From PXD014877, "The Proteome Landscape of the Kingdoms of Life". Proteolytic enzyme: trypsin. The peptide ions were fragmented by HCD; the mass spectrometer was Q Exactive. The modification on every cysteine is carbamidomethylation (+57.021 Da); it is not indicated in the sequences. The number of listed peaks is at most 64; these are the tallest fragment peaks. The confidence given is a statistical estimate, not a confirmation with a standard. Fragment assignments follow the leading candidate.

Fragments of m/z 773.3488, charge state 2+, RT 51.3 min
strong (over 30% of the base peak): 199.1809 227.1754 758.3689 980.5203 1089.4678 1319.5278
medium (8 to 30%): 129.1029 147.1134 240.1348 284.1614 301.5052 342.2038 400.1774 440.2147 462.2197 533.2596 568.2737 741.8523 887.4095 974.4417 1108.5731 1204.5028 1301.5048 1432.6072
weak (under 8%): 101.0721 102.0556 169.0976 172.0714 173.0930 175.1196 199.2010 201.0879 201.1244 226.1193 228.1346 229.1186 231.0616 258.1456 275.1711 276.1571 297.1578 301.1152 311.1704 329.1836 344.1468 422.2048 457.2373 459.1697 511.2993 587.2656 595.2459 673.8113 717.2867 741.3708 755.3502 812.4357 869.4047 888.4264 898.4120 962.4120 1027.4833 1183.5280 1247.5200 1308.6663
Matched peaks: 101.0721 -> Q immonium; 102.0556 -> E immonium; 129.1029 -> y1-H2O; 147.1134 -> y1; 199.1809 -> a2; 201.1244 -> internal-LD-CO; 226.1193 -> internal-PQ; 227.1754 -> b2; 229.1186 -> internal-LD; 231.0616 -> internal-DD; 258.1456 -> y2-H2O; 276.1571 -> y2; 297.1578 -> internal-PQA; 342.2038 -> b3; 344.1468 -> internal-LDD; 457.2373 -> b4; 459.1697 -> internal-LDDD; 462.2197 -> y4; 533.2596 -> y5; 758.3689 -> y7; 869.4047 -> y8-H2O; 887.4095 -> y8; 974.4417 -> y9; 1089.4678 -> y10; 1204.5028 -> y11; 1301.5048 -> y12-H2O; 1319.5278 -> y12; 1432.6072 -> y13
Top hit: ILDDDSEPQAGEEK
Confidence: very high, 99%
Theoretical neutral mass: 1544.6842 Da; Mass error: -0.8 ppm; Matched intensity: 71%; Bond coverage: 11 of 13; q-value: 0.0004; From protein: carnitine O-palmitoyltransferase (CPT1A, Q6B842); Measured neutral mass: 1544.683 Da